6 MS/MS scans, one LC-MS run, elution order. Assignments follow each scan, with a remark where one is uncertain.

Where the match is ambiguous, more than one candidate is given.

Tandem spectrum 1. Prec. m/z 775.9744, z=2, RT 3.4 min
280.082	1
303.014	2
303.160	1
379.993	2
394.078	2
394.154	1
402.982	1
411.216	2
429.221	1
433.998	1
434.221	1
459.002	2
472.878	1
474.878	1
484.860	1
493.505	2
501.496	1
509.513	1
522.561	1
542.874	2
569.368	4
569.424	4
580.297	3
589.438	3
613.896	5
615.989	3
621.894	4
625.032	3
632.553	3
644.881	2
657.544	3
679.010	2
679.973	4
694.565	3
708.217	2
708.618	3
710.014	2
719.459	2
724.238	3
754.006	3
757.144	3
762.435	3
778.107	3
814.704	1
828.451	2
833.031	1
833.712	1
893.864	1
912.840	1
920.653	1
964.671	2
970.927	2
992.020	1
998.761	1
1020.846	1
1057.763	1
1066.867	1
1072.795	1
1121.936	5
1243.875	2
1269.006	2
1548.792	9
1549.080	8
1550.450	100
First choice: unidentified
Measured neutral mass: 1549.934 Da

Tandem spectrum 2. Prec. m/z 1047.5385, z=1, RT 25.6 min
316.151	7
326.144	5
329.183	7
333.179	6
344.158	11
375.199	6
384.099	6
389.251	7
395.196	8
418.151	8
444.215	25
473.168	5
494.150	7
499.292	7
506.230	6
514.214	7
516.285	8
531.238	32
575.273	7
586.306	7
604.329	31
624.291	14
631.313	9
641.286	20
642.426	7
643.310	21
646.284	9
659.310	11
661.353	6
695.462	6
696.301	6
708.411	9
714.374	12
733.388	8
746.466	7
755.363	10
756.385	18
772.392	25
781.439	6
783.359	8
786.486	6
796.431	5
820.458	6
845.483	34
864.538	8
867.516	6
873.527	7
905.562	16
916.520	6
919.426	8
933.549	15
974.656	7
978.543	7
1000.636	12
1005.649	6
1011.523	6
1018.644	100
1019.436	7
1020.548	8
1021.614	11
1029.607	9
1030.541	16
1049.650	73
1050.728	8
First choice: SDIQSQLEK (strong)
Mods: none
Backbone bonds with an ion: 6 of 8
Measured neutral mass: 1046.531 Da
Residues whose order the peaks leave open: S1-D2, E8-K9
Peak labels: 316.15 b3+; 326.14 internal QSQ-H2O; 329.18 internal IQS; 344.16 internal QSQ; 389.25 y3+; 444.22 b4+; 499.29 y4-H2O+; 514.21 b5-NH3+; 531.24 b5+; 586.31 y5-H2O+; 604.33 y5+; 631.31 a6+; 641.29 b6-H2O+; 659.31 b6+; 714.37 y6-H2O+; 755.36 b7-NH3+; 772.39 b7+; 845.48 y7+; 1030.54 prec-NH3+

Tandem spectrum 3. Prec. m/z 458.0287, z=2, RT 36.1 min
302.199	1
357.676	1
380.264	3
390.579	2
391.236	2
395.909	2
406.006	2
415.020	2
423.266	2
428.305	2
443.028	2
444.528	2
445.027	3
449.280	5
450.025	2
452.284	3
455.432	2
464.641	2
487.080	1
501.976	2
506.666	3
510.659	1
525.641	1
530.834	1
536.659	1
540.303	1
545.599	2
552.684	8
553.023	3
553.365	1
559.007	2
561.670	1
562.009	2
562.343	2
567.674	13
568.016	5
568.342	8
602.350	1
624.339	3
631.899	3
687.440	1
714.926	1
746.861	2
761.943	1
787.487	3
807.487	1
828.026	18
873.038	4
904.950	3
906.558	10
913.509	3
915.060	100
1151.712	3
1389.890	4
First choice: no peptide assigned
Measured neutral mass: 914.043 Da

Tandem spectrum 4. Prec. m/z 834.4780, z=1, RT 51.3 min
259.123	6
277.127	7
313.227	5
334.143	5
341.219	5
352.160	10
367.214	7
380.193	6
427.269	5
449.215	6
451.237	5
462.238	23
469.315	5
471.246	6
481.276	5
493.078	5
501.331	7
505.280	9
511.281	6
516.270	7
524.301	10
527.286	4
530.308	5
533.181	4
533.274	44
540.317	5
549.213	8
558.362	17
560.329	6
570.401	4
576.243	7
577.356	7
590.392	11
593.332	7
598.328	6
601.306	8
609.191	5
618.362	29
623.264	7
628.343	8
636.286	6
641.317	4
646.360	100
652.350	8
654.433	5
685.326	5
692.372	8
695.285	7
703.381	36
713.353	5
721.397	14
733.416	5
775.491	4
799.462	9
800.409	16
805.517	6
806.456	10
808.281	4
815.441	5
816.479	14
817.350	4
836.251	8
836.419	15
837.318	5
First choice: FEGKALGL (strong)
Mods: none
Backbone bonds with an ion: 6 of 7
Measured neutral mass: 833.471 Da
Residues whose order the peaks leave open: F1-E2
Peak labels: 313.23 internal KAL; 334.14 b3+; 462.24 b4+; 505.28 a5+; 533.27 b5+; 558.36 y6+; 618.36 a6+; 628.34 b6-H2O+; 646.36 b6+; 703.38 b7+; 816.48 prec-H2O+

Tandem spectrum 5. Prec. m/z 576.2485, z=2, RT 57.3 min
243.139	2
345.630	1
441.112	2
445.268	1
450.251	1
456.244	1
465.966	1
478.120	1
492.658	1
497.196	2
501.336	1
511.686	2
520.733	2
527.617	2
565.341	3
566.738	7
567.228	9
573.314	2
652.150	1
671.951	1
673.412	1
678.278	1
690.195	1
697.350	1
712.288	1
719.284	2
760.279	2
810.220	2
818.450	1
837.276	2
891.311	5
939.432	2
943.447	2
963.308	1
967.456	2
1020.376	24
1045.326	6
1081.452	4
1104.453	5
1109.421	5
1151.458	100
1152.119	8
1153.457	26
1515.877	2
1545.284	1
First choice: unidentified
Measured neutral mass: 1150.482 Da

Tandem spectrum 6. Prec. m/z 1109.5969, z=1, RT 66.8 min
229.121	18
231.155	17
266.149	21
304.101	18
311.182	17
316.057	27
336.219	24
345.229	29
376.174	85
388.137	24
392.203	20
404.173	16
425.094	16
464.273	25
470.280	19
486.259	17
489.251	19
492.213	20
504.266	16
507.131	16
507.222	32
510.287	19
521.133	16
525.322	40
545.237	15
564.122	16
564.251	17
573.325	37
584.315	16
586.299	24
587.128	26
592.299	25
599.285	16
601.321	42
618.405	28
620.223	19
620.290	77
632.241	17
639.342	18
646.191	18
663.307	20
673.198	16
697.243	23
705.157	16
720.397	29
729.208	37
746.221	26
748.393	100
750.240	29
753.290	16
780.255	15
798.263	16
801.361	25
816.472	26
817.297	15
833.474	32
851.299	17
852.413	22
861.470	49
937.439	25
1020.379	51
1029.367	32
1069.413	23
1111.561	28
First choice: KLMPMFIMV (strong)
Mods: none
Backbone bonds with an ion: 4 of 8
Measured neutral mass: 1108.590 Da
Residues whose order the peaks leave open: K1-P4, M8-V9
Peak labels: 345.23 a3+; 470.28 b4+; 573.33 a5+; 584.32 b5-NH3+; 601.32 b5+; 720.40 a6+; 748.39 b6+; 833.47 a7+; 861.47 b7+

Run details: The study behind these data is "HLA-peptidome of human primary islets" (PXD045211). The biological material was derived from Homo sapiens. Proteolytic digestion was not part of the sample preparation. MS instrument: timsTOF SCP.